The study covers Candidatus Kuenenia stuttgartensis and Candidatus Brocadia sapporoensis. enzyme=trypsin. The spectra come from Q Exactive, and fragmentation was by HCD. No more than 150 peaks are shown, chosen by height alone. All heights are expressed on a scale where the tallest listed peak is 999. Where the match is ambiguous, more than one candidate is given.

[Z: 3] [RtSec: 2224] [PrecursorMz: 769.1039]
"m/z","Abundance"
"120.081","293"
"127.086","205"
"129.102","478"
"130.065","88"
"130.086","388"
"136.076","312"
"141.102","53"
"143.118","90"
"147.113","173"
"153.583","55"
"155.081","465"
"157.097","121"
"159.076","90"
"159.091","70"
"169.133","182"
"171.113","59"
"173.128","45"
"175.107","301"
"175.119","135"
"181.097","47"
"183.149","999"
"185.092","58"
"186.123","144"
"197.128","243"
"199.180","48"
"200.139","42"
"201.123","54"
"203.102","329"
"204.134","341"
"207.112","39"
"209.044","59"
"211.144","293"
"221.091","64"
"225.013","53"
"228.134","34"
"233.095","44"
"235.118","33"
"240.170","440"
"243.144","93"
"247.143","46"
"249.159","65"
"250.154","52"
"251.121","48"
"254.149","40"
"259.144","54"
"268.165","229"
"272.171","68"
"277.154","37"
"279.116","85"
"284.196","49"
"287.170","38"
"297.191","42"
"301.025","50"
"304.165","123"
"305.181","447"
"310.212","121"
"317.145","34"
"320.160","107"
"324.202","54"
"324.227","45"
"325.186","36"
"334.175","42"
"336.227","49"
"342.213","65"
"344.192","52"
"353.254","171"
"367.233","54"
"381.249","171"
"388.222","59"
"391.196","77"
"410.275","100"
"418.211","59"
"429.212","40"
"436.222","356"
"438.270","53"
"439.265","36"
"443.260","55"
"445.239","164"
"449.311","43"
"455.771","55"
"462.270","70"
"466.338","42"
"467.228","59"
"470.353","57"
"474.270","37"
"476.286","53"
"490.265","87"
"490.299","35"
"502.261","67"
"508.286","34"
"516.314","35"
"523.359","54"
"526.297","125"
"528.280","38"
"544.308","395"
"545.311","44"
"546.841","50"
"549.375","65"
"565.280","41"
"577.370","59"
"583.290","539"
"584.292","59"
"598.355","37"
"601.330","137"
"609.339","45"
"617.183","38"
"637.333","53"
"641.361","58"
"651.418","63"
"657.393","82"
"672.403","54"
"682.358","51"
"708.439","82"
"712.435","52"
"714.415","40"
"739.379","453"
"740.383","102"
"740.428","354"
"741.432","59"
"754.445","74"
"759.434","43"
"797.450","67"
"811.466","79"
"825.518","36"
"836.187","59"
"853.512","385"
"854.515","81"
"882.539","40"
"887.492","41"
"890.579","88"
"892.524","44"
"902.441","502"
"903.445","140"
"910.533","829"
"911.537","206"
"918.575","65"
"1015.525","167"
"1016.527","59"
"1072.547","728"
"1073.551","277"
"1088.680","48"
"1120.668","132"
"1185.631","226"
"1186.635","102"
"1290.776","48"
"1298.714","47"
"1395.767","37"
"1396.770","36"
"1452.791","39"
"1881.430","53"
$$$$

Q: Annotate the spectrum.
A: y1 +K = 147.113; y2 +G = 204.134; y3 +T = 305.181; y4 +M = 436.222; y5 +F = 583.290; y6 +V = 682.358; y7 +G = 739.379; y8 +Y = 902.441; y9 +L = 1015.525; y10 +G = 1072.547; y11 +L = 1185.631; y12 +I = 1298.714; y13 +P = 1395.767; y14 +G = 1452.791; b2 +TT = 203.102; b4 +GG = 317.145; b5 +K = 445.239; b6 +V = 544.308; b7 +P = 641.361; b8 +V = 740.428; b9 +I = 853.512; b10 +G = 910.533; b10²⁺ = 455.771; b12 +PI = 1120.668; b14 +LG = 1290.776; y1-H2O = 129.102; y1-NH3 = 130.086; y2-H2O = 186.123; y3-H2O = 287.170; y4-H2O = 418.211; y5-H2O = 565.280; b2-H2O = 185.092; b6-H2O = 526.297; b10-H2O = 892.524; a2 = 175.107; a6 = 516.314; a8 = 712.435; a9 = 825.518; a10 = 882.539; int. GP-CO = 127.086; int. IG-CO = 143.118; int. GP = 155.081; int. GV = 157.097; int. TG = 159.076; int. VP-CO = 169.133; int. IG = 171.113; int. PI-CO = 183.149; int. VP = 197.128; int. PI = 211.144; int. YG = 221.091; int. MT = 233.095; int. GGK = 243.144; int. VF = 247.143; int. LY-CO = 249.159; int. FM-CO = 251.121; int. IGP = 268.165; int. LY = 277.154; int. FM = 279.116; int. ILG = 284.196; int. GVF = 304.165; int. PVI = 310.212; int. YGV = 320.160; int. PIL = 324.227; int. GLY = 334.175; int. GGKV = 342.213; int. TGGK = 344.192; int. PVIG = 367.233; int. IGPI = 381.249; int. GLYG = 391.196; int. YGVF = 467.228; int. PVIGPI = 577.370; int. PILGLY = 657.393; imm(F) = 120.081; imm(Y) = 136.076; b6 13C = 545.311; y5 13C = 584.292; y7 13C = 740.383; b8 13C = 741.432; b9 13C = 854.515; y8 13C = 903.445; b10 13C = 911.537; y9 13C = 1016.527; y10 13C = 1073.551; y11 13C = 1186.635; y13 13C = 1396.770

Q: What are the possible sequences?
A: TTGGKVPVIGPILGLYGVFMTGK
Confidence: 99%

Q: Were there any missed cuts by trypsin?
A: 1, namely after K5.

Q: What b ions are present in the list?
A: b2, b4, b5, b6, b7, b8, b9, b10, b12 and b14.

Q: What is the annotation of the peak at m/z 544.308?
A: m/z: 544.308 | Ion: b6 | Description: the first 6 residues (TTGGKV), charge 1+

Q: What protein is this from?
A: Putative hydroxylamine oxidoreductase hao (hao, Q1Q5N7, Kuenenia stuttgartiensis), residues 459 to 481.